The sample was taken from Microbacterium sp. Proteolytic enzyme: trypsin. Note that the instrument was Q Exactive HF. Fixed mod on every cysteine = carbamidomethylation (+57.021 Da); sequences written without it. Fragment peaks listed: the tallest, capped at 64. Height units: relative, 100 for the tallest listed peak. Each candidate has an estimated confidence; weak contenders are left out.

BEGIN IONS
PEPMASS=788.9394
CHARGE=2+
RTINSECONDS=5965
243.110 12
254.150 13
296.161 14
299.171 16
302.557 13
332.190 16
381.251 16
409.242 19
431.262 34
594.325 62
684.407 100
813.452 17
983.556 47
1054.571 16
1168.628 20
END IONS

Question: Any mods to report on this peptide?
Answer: Yes, record cyclisation to pyroglutamate on the N-terminus.

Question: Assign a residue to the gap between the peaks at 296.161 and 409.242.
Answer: Observed difference: 113.081. Matching residue: leucine or isoleucine (L/I). Residue mass: 113.084.

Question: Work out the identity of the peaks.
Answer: y3+ +ANK = 332.19 | y4+ +V = 431.26 | y7+ +PGV = 684.41 | y8+ +E = 813.45 | y10+ +GL = 983.56 | y11+ +A = 1054.57 | y12+ +N = 1168.63 | b3+ +[Gln->pyro-Glu]-QIA = 296.16 | b4+ +L = 409.24 | b6+ +NA = 594.33 | a4+ = 381.25 | int. NAG = 243.11 | int. PGV = 254.15 | int. ALN = 299.17

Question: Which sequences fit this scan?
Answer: [Gln->pyro-Glu]-QIALNAGLEPGVVANK (99%)

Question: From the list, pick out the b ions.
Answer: b3, b4 and b6.

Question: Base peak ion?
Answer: m/z: 684.407 | Ion: y7+ | Description: the last 7 residues (PGVVANK), charge 1+